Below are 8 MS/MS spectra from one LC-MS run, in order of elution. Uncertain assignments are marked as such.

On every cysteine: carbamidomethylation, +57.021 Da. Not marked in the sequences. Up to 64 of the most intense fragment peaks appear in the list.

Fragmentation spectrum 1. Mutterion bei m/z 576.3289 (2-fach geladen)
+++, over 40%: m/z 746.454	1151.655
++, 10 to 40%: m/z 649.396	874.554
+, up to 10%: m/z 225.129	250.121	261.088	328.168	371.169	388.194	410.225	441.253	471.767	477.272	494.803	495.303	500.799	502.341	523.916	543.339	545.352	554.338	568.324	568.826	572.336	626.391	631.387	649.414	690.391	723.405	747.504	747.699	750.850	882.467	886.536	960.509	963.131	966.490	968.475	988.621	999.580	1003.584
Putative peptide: YNKPFTLLR
Estimated confidence: secure
Theoretical neutral mass: 1150.6499 Da
Error: -5.8 ppm
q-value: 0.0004
Neutral mass: 1150.643 Da
Assigned peaks: y4 = 502.34, y5 = 649.40, y6 = 746.45, y7 = 874.55, y8++ = 494.80, y5-H2O = 631.39, b2-NH3 = 261.09, b3-H2O = 388.19, b8-NH3 = 960.51, a2 = 250.12, parent = 1151.66, y8++ isotope = 495.30

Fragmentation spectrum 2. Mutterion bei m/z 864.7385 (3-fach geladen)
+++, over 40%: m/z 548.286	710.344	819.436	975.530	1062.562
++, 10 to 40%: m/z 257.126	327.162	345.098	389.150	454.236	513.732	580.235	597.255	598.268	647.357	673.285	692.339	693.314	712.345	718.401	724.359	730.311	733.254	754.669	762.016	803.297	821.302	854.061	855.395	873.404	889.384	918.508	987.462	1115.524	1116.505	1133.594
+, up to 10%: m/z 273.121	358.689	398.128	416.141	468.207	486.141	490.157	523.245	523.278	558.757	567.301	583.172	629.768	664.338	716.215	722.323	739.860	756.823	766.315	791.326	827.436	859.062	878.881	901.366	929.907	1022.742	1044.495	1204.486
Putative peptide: QQPDQIYNGANDDASGVTAVAQMAK
Estimated confidence: secure
Theoretical neutral mass: 2591.1922 Da
Error: +0.6 ppm
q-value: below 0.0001
Source protein: Peptidase family M28 (SAMN05444388_103440, A0A1M5LFZ9)
Protein positions: 135-159
Neutral mass: 2591.194 Da
Assigned peaks: y5 = 548.29, y6 = 647.36, y7 = 718.40, y8 = 819.44, y9 = 918.51, y10 = 975.53, y11 = 1062.56, y12 = 1133.59, y12++ = 567.30, b2 = 257.13, b5 = 597.26, b6 = 710.34, b7 = 873.40, b8 = 987.46, b9 = 1044.50, b10 = 1115.52, y11-NH3++ = 523.28, b5-NH3 = 580.24, b6-H2O = 692.34, b6-NH3 = 693.31, b7-H2O = 855.40, parent-NH3+++ = 859.06, int(ANDD) = 416.14

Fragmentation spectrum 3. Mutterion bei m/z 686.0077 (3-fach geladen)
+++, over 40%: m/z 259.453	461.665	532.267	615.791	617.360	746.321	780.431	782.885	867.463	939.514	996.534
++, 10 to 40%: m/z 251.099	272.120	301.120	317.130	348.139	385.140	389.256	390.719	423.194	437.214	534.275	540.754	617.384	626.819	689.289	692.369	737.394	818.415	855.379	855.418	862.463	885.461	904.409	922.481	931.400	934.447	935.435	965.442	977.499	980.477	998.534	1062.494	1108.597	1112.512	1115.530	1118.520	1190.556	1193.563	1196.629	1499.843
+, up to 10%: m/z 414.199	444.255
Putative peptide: VGDAAQM[+15.9949]TASLGASYEVLTR
Estimated confidence: probable
Theoretical neutral mass: 2054.9943 Da
Error: +3.4 ppm
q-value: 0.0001
Neutral mass: 2055.001 Da
Assigned peaks: y3 = 389.26, y5 = 617.36, y6 = 780.43, y6++ = 390.72, y7 = 867.46, y10 = 1108.60, b3 = 272.12, b5 = 414.20, b7 = 689.29, b12 = 1118.52, y9-H2O = 977.50, b10-NH3 = 931.40

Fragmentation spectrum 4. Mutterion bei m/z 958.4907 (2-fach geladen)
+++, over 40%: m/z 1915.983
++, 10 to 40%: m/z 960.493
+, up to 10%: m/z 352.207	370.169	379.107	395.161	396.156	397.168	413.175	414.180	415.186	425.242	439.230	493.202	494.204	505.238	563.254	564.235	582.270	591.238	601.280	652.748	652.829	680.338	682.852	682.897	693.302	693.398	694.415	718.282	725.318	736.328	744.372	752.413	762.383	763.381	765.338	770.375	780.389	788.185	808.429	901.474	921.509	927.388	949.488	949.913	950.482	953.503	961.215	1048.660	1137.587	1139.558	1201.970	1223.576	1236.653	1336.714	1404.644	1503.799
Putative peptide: NPSNPAVVSEIDGVVSFGK
Estimated confidence: probable
Theoretical neutral mass: 1914.9687 Da
Error: -1.0 ppm
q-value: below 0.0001
Source protein: DNA-directed RNA polymerase subunit beta' (rpoC, A5FIJ4)
Protein positions: 1156-1174
Neutral mass: 1914.967 Da
Assigned peaks: y7 = 693.40, y8 = 808.43, y9 = 921.51, y11 = 1137.59, y12 = 1236.65, y15 = 1503.80, y15++ = 752.41, y18++ = 901.47, b4 = 413.18, b7 = 680.34, b12 = 1223.58, b4-H2O = 395.16, b4-NH3 = 396.16, b5-NH3 = 493.20, b6-H2O = 563.25, b6-NH3 = 564.24, b8-NH3 = 762.38, parent-H2O++ = 949.49, parent = 1915.98, int(EIDG) = 415.19

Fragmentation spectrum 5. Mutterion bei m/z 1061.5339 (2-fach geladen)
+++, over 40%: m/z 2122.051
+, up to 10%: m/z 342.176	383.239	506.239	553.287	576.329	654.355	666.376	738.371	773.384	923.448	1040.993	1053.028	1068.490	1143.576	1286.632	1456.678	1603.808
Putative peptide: YINQVAFSGAEEFLDKYK
Estimated confidence: probable
Theoretical neutral mass: 2121.0419 Da
Error: +5.4 ppm
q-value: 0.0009
Neutral mass: 2121.053 Da
Assigned peaks: y4 = 553.29, y5 = 666.38, y11 = 1286.63, y14 = 1603.81, b8 = 923.45, b13 = 1456.68, parent-NH3++ = 1053.03, parent = 2122.05

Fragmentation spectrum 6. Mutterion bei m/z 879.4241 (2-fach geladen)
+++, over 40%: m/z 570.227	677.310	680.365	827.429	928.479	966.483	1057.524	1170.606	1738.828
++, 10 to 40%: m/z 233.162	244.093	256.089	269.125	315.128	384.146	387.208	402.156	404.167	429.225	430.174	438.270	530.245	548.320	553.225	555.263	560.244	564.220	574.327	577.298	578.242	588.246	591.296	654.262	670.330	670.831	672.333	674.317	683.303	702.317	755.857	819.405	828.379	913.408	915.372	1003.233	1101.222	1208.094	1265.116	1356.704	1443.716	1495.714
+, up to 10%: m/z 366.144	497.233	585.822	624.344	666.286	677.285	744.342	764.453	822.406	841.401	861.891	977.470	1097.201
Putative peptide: ENASWIETFGLESFK
Estimated confidence: secure
Theoretical neutral mass: 1756.8308 Da
Error: +1.6 ppm
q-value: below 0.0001
Source protein: MFS transporter, NHS family, xanthosine permease (SAMN05444388_11599, A0A1M5V203)
Protein positions: 190-204
Neutral mass: 1756.834 Da
Assigned peaks: y6 = 680.37, y7 = 827.43, y8 = 928.48, y9 = 1057.52, y10 = 1170.61, y11 = 1356.70, y12 = 1443.72, b2 = 244.09, b3 = 315.13, b4 = 402.16, b5 = 588.25, y10-NH3++ = 577.30, y11-NH3++ = 670.33, b4-H2O = 384.15, b5-H2O = 570.23, b8-H2O = 913.41, a5 = 560.24, y11-NH3++ isotope = 670.83
Likely also present: IFSDIDVFDIEVDTK (2+), giving y5 = 591.30, y7 = 819.41, y8 = 966.48, y13 = 1495.71

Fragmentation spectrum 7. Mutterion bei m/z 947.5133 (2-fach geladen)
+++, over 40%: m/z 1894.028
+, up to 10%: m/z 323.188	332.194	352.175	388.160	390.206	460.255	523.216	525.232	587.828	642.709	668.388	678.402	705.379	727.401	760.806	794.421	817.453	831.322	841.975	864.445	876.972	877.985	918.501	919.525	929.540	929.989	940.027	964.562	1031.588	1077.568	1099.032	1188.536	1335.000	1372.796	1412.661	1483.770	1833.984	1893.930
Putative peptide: AAAHGDINLITLLMGAQGK
Estimated confidence: probable
Theoretical neutral mass: 1893.0142 Da
Error: -1.1 ppm
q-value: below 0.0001
Neutral mass: 1893.012 Da
Assigned peaks: y3 = 332.19, y5 = 460.26, y8 = 817.45, y9 = 918.50, y10 = 1031.59, b6 = 523.22, b11 = 1077.57

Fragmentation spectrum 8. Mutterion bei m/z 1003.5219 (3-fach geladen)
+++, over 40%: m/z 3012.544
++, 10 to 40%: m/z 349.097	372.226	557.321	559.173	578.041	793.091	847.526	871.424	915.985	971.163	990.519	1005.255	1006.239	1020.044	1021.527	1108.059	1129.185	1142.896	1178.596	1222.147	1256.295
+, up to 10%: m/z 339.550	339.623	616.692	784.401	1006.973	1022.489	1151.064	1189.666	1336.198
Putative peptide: VTLSPVLHVNADDAEAVVHAVSFALDYR
Estimated confidence: uncertain
Neutral mass: 3007.544 Da
Assigned peaks: y6 = 784.40, y7 = 871.42, y10 = 1178.60, b18++ = 915.99, b20++ = 1020.04, b24++ = 1222.15, b26++ = 1336.20, b11-H2O++ = 557.32

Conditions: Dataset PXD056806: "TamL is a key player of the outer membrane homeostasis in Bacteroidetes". Derived from Flavobacterium johnsoniae. Experimental condition: medium: CYE medium. The enzyme used for digestion was trypsin. Acquisition was done on timsTOF Pro.